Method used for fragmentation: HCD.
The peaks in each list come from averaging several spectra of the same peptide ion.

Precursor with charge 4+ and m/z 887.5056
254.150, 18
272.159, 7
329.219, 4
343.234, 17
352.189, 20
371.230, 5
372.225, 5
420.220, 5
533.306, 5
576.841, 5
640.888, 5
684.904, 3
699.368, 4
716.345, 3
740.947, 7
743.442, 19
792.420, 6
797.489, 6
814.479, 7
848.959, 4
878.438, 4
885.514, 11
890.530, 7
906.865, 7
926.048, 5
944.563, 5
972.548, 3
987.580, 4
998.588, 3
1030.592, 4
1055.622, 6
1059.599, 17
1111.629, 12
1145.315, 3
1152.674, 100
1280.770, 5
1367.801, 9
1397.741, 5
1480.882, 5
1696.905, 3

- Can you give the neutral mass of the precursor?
  Computed: 3545.993 Da. Method: (m/z − 1.00728) × 4.

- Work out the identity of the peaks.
  420.220 y(4); 533.306 y(5); 743.442 y(7); 372.225 y(7)^2+; 814.479 y(8); 885.514 y(9); 1055.622 y(11); 1152.674 y(12); 576.841 y(12)^2+; 1280.770 y(13); 640.888 y(13)^2+; 1367.801 y(14); 1480.882 y(15); 740.947 y(15)^2+; 797.489 y(16)^2+; 890.530 y(17)^2+; 926.048 y(18)^2+; 906.865 y(27)^3+; 944.563 y(28)^3+; 987.580 y(29)^3+; 1030.592 y(30)^3+; 1059.599 y(31)^3+; 1111.629 y(33)^3+; 1145.315 y(34)^3+; 272.159 b(3); 371.230 b(4); 716.345 b(7); 792.420 b(16)^2+; 848.959 b(17)^2+; 254.150 b(3)-H2O; 343.234 a(4); 329.219 int(LSK)

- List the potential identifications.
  {"LTGVSEELGATRAQVALAWLLSKPGIAAPIIGTSR": "99%"}

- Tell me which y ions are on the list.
  y4, y5, y7, y8, y9, y11, y12, y13, y14, y15, y16, y17, y18, y27, y28, y29, y30, y31, y33 and y34.

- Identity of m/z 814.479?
  m/z: 814.479 | Ion: y(8) | Description: the last 8 residues (APIIGTSR), charge 1+